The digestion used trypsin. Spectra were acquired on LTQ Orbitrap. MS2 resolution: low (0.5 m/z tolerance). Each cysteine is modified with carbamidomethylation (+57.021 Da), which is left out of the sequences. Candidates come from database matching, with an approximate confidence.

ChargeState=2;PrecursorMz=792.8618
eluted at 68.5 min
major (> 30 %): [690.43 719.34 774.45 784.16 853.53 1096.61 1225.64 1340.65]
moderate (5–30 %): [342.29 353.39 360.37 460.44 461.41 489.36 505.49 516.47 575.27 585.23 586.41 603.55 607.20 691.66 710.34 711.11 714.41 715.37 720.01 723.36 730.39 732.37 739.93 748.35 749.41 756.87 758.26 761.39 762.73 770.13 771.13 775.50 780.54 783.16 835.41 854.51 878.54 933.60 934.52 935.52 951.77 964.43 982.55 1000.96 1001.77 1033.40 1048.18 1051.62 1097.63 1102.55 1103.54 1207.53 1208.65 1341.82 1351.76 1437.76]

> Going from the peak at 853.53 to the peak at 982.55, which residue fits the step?
The residue matching the gap of 129.02 is glutamate (E), residue mass 129.04.

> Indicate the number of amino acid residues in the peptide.
13 amino acid residues.

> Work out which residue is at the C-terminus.
K, lysine.

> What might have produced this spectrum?
1. FPDENEYSSYLSK[Label:13C(6)]: secure

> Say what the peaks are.
353.39	y3
516.47	y4
603.55	y5
690.43	y6
853.53	y7
982.55	y8
1096.61	y9
1225.64	y10
1340.65	y11
1437.76	y12
719.34	y12++
360.37	b3
489.36	b4
732.37	b6
835.41	y7-H2O
1208.65	y10-NH3
342.29	b3-H2O
585.23	b5-H2O
714.41	b6-H2O
715.37	b6-NH3
964.43	b8-H2O
575.27	a5
784.16	precursor-H2O++
854.51	y7 M+1
1097.63	y9 M+1
1341.82	y11 M+1